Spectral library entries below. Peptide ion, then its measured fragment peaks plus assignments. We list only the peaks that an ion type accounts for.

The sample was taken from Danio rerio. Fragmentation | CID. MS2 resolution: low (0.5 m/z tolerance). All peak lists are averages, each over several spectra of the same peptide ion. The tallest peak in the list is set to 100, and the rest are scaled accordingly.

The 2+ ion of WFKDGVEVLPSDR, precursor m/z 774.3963
334.2(19) (b2)
474.2(100) (y4)
475.2(34) (y4 13C)
577.4(31) (b4)
587.4(62) (y5)
607.8(87) (y11^2+)
681.4(17) (y12^2+)
686.4(40) (y6)
687.6(16) (y6 13C)
716.4(27) (b6-17)
765.4(74) (p-18^2+)
815.4(57) (y7)
816.4(24) (y7 13C)
961.4(10) (b8)
971.6(99) (y9)
972.6(40) (y9 13C)
1068.6(14) (y10-18)
1074.6(64) (b9)
1075.6(20) (b9 13C)
1086.6(70) (y10)
1087.6(49) (y10 13C)
1373.8(15) (b12)
Estimated probability: 0.99

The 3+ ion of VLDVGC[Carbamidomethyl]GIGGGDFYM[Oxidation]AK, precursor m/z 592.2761
328.2(27) (b3)
338.4(18) (y5^2+)
365.2(25) (y3)
407.8(24) (b8^2+)
427.4(27) (b9-18^2+ or b4)
436.2(21) (b9^2+)
452.6(46) (y8^2+)
472.2(23) (y9-18^2+)
481.2(99) (y9^2+)
493.2(29) (b11^2+)
528.2(100) (y4)
537.8(16) (y10^2+)
566.4(59) (y11^2+)
586.6(63) (p-18^3+)
644.4(62) (b6)
674.8(23) (y13^2+)
675.4(95) (y5)
701.2(19) (b7)
705.8(25) (b14^2+)
790.4(35) (y6)
796.4(26) (b8-18)
814.4(95) (b8)
871.4(23) (b9)
904.4(32) (y8)
961.4(58) (y9)
1100.6(26) (b12)
Estimated probability: 0.99

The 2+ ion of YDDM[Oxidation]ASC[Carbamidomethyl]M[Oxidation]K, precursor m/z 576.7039
279.0(24) (b2)
294.2(15) (y2)
394.2(29) (b3)
437.8(32) (y7^2+)
454.2(20) (y3)
523.2(14) (b4-18 or y4-18)
541.2(100) (y4 or b4)
567.8(81) (p-18^2+)
594.2(13) (b5-18 or y5-18)
612.4(66) (y5)
613.4(18) (y5 13C)
759.4(22) (y6)
874.4(62) (y7)
875.4(23) (y7 13C)
989.4(21) (y8)
Estimated probability: 0.99